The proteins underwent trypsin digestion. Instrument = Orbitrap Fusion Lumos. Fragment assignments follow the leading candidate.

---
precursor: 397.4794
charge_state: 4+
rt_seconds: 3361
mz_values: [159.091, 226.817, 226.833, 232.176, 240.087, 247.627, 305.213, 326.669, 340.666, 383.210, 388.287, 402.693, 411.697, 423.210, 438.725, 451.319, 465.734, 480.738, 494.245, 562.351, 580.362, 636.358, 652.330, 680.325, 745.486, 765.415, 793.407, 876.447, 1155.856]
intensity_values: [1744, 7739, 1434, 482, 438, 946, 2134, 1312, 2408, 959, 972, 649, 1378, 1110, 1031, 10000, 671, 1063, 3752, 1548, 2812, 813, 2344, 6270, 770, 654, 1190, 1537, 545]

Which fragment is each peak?
y1 +K[TMTpro]	451.319
y2 +E	580.362
b3 +RHE	423.210
b4 +A	494.245
b4^2+	247.627
b5 +W	680.325
b5^2+	340.666
b6 +I	793.407
y2-H2O	562.351
b7-H2O	876.447
b7-H2O^2+	438.725
a5	652.330
a6	765.415
imm(W)	159.091
whole tag	305.213

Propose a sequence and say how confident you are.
{"RHEAWITLEK[TMTpro]": "confident, 99%"}

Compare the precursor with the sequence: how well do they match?
The theoretical value, m/z 397.4798, yields a relative error of -1.0 ppm.